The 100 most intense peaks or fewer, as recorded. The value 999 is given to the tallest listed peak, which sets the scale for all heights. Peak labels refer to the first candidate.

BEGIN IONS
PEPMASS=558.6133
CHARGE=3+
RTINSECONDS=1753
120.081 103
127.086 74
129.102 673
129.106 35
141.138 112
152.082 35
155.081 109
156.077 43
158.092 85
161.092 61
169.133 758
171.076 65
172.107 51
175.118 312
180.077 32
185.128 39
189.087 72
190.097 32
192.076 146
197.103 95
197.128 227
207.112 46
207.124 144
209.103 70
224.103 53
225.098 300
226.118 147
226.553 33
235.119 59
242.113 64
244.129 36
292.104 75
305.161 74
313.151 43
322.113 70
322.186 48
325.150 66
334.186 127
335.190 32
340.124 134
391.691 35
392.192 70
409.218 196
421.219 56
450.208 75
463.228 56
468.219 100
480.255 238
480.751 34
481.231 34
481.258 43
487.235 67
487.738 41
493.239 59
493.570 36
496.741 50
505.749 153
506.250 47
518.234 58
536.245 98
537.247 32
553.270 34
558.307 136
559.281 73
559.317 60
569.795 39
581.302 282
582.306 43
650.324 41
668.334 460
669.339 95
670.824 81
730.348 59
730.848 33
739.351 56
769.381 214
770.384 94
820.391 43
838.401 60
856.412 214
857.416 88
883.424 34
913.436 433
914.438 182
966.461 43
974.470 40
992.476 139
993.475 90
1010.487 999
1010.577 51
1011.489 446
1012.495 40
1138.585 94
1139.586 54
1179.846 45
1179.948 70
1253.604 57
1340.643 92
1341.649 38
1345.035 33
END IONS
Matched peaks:
120.081 F immonium
127.086 internal PG-CO
155.081 internal PG
158.092 y1-NH3
161.092 internal ST-CO
169.133 a2
171.076 internal ST-H2O
175.118 y1
189.087 internal ST
197.103 internal HS-CO
197.128 b2
209.103 internal AH
224.103 internal PGS-H2O
225.098 internal HS
242.113 internal PGS
244.129 internal DK
305.161 y2-NH3
322.113 internal HSD-H2O
322.186 y2
334.186 b3
335.190 b3 13C
340.124 internal HSD
392.192 y3-NH3
409.218 y3
421.219 b4
463.228 y4-NH3
468.219 internal HSDK
480.255 y4
481.258 y4 13C
493.239 y14 3+
493.570 y14 3+ 13C
496.741 y10-H2O 2+
505.749 y10 2+
506.250 y10 2+ 13C
518.234 b5-H2O
536.245 b5
537.247 b5 13C
569.795 y11 2+
581.302 y5
582.306 y5 13C
650.324 y6-H2O
668.334 y6
669.339 y6 13C
670.824 y13 2+
730.348 y14-H2O 2+
730.848 y14-H2O 2+ 13C
739.351 y14 2+
769.381 y7
770.384 y7 13C
838.401 y8-H2O
856.412 y8
857.416 y8 13C
913.436 y9
914.438 y9 13C
992.476 y10-H2O
993.475 y10-H2O 13C
1010.487 y10
1011.489 y10 13C
1012.495 y10 13C2
1138.585 y11
1139.586 y11 13C
1253.604 y12
1340.643 y13
1341.649 y13 13C
Ranking:
#1 (+26)-VAHSDKPGSTSTASFR (confidence 0.90)
Modifications: an acetaldehyde adduct on the N-terminus
Mass error: +0.7 ppm
Matched intensity: 76%
Cleavages seen: 14 of 15
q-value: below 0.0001
Source protein: Vesicle-associated membrane protein-associated protein A (VAPA, Q9P0L0)
Residues: 206-221
Protein's organism: Homo sapiens
Neutral mass: 1672.818 Da

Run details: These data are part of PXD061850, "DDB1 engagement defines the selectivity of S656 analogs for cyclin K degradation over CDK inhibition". The sample material stems from Homo sapiens. Sample details: strain: OCI-AML5; material: cells. Cleaved with trypsin. Recorded with HCD fragmentation (instrument: Q Exactive HF).